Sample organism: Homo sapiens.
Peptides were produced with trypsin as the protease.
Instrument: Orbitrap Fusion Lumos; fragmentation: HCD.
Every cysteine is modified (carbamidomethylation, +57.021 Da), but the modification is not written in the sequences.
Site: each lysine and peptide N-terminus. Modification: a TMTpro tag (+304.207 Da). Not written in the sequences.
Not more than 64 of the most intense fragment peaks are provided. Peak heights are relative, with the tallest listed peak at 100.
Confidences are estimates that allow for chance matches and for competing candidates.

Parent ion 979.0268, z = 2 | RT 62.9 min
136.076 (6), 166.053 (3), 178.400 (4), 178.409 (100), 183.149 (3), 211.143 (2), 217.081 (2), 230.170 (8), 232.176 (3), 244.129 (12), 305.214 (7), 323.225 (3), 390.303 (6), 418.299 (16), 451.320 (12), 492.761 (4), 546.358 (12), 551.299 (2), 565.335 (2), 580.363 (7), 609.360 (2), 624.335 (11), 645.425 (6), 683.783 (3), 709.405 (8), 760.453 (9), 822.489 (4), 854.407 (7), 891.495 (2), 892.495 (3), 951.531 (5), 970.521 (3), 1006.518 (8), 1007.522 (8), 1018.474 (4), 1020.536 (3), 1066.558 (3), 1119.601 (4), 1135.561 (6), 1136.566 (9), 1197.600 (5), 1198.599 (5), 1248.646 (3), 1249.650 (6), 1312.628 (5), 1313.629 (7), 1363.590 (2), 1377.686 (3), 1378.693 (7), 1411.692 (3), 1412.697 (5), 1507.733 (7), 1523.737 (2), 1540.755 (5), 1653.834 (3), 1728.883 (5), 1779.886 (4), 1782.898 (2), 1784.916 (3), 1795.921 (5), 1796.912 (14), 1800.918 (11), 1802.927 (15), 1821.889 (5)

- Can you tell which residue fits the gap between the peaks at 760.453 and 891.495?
  The peaks are 131.042 apart, matching methionine (M) with residue mass 131.040.

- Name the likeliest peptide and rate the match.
  1. LQVDMDELEEK (0.99)

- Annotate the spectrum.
  305.21 is tag ion, 390.30 is a1, 418.30 is b1, 451.32 is y1, 546.36 is b2, 580.36 is y2, 645.43 is b3, 709.41 is y3, 760.45 is b4, 822.49 is y4, 891.50 is b5, 951.53 is y5, 970.52 is prec-NH3(2+), 1006.52 is b6, 1007.52 is b6+i, 1066.56 is y6, 1135.56 is b7, 1136.57 is b7+i, 1197.60 is y7, 1198.60 is y7+i, 1248.65 is b8, 1312.63 is y8, 1313.63 is y8+i, 1377.69 is b9, 1411.69 is y9, 1412.70 is y9+i

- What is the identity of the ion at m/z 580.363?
  mz=580.363; ion=y2; description=the last 2 residues (EK), charge 1+